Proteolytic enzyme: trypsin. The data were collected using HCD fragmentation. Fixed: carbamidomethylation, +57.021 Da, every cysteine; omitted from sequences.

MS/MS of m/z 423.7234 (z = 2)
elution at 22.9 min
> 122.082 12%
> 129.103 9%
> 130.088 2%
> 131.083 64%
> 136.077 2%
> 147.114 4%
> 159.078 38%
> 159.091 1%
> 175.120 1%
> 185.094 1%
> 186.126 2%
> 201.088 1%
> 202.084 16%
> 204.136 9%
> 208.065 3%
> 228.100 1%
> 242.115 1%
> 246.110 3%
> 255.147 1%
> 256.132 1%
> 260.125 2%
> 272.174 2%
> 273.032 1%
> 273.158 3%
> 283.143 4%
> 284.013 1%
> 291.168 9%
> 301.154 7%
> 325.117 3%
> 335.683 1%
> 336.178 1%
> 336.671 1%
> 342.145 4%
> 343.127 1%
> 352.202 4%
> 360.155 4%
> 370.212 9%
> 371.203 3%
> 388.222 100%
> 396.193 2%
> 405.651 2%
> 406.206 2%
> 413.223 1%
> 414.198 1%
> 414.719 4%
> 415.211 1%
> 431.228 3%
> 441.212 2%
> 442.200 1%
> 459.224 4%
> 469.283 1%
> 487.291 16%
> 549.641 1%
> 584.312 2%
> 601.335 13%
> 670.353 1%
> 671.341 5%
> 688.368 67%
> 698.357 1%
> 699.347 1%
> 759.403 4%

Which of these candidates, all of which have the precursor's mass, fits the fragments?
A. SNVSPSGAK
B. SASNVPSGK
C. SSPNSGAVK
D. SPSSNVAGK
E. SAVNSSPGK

B

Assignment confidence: 0.99
Explained peaks: y(1)-18 at 129.10; y(1)-17 at 130.09; a(2) at 131.08; y(1) at 147.11; b(2) at 159.08; int PS at 185.09; y(2)-18 at 186.13; int SN at 202.08; y(2) at 204.14; b(3)-18 at 228.10; int PSG at 242.12; b(3) at 246.11; y(3)-18 at 273.16; int SNV-18 at 283.14; y(3) at 291.17; int SNV at 301.15; y(7)-18(2+) at 335.68; y(7)-17(2+) at 336.18; b(4)-18 at 342.15; b(4)-17 at 343.13; b(4) at 360.16; y(4)-18 at 370.21; y(8)-18(2+) at 371.20; y(4) at 388.22; precursor-18(2+) at 414.72; precursor-17(2+) at 415.21; a(5) at 431.23; b(5)-18 at 441.21; b(5)-17 at 442.20; b(5) at 459.22; y(5)-18 at 469.28; y(5) at 487.29; y(6)-17 at 584.31; y(6) at 601.34; y(7)-18 at 670.35; y(7)-17 at 671.34; y(7) at 688.37; y(8) at 759.40